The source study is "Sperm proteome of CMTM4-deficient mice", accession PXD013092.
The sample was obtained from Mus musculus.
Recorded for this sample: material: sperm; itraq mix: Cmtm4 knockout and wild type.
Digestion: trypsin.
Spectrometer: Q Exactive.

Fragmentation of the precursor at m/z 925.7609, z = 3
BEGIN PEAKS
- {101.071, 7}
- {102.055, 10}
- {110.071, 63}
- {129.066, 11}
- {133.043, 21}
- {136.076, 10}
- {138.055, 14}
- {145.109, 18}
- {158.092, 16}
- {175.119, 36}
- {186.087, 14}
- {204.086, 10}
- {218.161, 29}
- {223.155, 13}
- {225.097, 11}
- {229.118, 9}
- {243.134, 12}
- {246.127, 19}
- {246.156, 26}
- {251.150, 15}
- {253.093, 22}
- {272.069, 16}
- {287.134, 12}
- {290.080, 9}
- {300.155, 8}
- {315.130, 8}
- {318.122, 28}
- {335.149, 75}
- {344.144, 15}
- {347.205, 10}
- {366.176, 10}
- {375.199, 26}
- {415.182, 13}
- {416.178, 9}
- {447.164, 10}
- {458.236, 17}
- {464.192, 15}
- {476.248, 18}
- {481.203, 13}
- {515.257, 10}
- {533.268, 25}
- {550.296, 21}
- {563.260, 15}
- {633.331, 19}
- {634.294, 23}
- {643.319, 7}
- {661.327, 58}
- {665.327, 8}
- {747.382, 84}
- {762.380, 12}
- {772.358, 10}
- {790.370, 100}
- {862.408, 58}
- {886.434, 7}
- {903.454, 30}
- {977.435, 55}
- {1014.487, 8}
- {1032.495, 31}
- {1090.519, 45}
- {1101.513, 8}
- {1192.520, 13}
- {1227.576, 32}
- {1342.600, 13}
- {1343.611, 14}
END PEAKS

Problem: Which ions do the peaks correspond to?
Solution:
175.119	y(1)
335.149	y(2)
464.192	y(3)
563.260	y(4)
634.294	y(5)
747.382	y(6)
862.408	y(7)
977.435	y(8)
1090.519	y(9)
1227.576	y(10)
1342.600	y(11)
246.156	b(1)
375.199	b(2)
476.248	b(3)
533.268	b(4)
661.327	b(5)
790.370	b(6)
903.454	b(7)
1032.495	b(8)
1192.520	b(9)
158.092	y(1)-NH3
318.122	y(2)-NH3
447.164	y(3)-NH3
458.236	b(3)-H2O
515.257	b(4)-H2O
643.319	b(5)-H2O
772.358	b(6)-H2O
886.434	b(7)-NH3
1014.487	b(8)-H2O
218.161	a(1)
347.205	a(2)
633.331	a(5)
186.087	int GQ
223.155	int HL-CO
225.097	int DH-CO
229.118	int LD
243.134	int EL
251.150	int HL
253.093	int DH
272.069	int EC[Carbamidomethyl]-H2O
287.134	int TGQ
290.080	int EC[Carbamidomethyl]
300.155	int DLA
315.130	int GQE
344.144	int LDD
366.176	int DHL
415.182	int DDLA
416.178	int ETGQ
481.203	int DHLD
101.071	immonium Q
102.055	immonium E
110.071	immonium H
133.043	immonium C(cam)
145.109	intact tag
1343.611	y(11)+i

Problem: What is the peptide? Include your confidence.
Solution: [iTRAQ4plex]-TETGQELEC[Carbamidomethyl]LQDHLDDLAVEC[Carbamidomethyl]R
Estimated probability: 99%

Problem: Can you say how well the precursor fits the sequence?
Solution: The error is 0.0 ppm relative to the theoretical m/z of 925.7609.

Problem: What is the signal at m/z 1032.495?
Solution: The signal at m/z 1032.495 is annotated b(8): the first 8 residues (TETGQELE), charge 1+.

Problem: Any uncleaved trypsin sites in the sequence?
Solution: No missed cleavages.